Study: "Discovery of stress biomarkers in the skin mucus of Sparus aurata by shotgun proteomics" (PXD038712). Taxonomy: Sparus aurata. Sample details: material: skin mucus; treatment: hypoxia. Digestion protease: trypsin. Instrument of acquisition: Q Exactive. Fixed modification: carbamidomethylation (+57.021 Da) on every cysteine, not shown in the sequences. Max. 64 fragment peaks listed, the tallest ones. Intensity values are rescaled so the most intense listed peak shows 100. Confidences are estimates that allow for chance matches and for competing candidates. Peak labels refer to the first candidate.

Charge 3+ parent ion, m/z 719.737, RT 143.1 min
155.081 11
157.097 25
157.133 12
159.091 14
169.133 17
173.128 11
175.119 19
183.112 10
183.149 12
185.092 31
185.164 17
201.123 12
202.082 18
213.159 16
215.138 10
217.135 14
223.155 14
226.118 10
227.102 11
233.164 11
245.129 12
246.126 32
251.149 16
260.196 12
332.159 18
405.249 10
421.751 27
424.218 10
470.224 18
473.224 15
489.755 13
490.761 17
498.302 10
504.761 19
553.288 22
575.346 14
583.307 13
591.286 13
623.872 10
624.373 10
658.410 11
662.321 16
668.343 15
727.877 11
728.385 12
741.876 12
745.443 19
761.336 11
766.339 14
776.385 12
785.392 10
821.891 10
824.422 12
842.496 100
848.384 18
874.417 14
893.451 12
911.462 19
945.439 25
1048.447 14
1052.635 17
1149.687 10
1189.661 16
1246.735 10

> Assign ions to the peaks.
157.097 [a2], 185.092 [b2], 260.196 [y2], 332.159 [b3], 405.249 [int. PPPI], 421.751 [y8^2+], 470.224 [int. PSGLD], 504.761 [b9^2+], 553.288 [b10^2+], 575.346 [y11^2+], 583.307 [int. PSGLDL], 623.872 [y12^2+], 624.373 [y12^2+ isotope], 658.410 [y6], 745.443 [y7], 824.422 [b7], 842.496 [y8], 893.451 [b8-H2O], 911.462 [b8], 1052.635 [y10], 1149.687 [y11], 1246.735 [y12]

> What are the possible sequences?
SPFLEIHSPPPIPSGLDLLK
Conf.: 0.99

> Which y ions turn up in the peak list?
y2, y6, y7, y8, y10, y11 and y12.